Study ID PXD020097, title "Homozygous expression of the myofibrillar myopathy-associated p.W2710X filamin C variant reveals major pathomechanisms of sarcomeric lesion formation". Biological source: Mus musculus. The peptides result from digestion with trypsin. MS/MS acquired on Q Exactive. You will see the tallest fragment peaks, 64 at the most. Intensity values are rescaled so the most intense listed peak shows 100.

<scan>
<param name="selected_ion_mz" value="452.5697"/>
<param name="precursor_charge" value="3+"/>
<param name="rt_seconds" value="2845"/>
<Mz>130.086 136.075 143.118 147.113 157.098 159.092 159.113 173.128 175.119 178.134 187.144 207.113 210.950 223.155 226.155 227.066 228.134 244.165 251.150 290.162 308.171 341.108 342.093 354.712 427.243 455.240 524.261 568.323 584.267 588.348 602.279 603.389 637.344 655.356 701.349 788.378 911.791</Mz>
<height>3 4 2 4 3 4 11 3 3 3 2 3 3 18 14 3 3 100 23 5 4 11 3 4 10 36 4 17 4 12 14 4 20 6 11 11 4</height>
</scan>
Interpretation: HIGFLSVQDDPK, confident
Modified residues: none
Calculated mass: 1354.6881 Da
Backbone bonds with an ion: 8 of 11
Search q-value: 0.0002
Protein: Nebulin (Neb, A0A571BF58)
Neutral mass: 1354.687 Da
Cleavage: one end was not made by the enzyme
Residues the ladder does not order: H1-I2, Q8-D10
Peak assignments:
mz,ion
147.113,y1
244.165,y2
602.279,y5
701.349,y6
788.378,y7
251.150,b2
308.171,b3
455.240,b4
568.323,b5
655.356,b6
130.086,y1-17
226.155,y2-18
584.267,y5-18
290.162,b3-18
637.344,b6-18
223.155,a2
427.243,a4
228.134,int(VQ)